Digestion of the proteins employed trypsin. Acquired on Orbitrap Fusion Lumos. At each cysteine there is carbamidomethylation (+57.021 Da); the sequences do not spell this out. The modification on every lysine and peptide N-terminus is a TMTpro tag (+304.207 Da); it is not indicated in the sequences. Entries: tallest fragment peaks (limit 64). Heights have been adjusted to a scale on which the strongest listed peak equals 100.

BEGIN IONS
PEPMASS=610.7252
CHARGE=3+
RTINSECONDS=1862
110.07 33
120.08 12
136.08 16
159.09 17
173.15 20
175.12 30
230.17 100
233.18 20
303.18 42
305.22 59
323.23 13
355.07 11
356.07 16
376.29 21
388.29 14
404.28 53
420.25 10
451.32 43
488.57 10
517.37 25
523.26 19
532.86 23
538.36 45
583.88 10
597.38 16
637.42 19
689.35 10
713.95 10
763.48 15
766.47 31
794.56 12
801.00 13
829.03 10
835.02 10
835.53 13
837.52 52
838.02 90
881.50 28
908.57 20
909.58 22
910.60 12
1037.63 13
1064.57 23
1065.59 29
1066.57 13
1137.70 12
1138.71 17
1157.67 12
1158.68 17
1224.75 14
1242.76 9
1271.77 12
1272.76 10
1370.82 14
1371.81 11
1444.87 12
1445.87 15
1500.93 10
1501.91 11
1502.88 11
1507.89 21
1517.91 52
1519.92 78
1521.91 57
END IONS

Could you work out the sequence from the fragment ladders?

The precursor at m/z 610.7252, charge 3+, has a neutral mass of 1829.154 Da.

y ions: C-terminus first, starting mass water plus a proton (19.018):
y1 451.32: +432.30 = K(+304.21)
y2 538.36: +87.04 = S
y3 637.42: +99.06 = V
y4 766.47: +129.05 = E
y5 881.50: +115.03 = D
From: last y ion; to: whole peptide (MH+); difference: 948.66 = a gap, left open

Here is the b series, read from the N-terminus and starting from a proton (1.007):
b1 404.28: +403.27 = V with the terminal +304.21
b2 517.37: +113.09 = L/I

Between the cleavages of b 517.37 and y 881.50, by the precursor mass: 432.30 = K(+304.21)

Record: peptide VLKDEVSK, matched; mass 1829.144 Da, calculated. These steps cannot tell L from I.

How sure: 99%
Fragment matches:
451.32 y1+
538.36 y2+
637.42 y3+
766.47 y4+
881.50 y5+
713.95 y7++
404.28 b1+
517.37 b2+
532.86 b4++
597.38 b5++
376.29 a1+
305.22 intact tag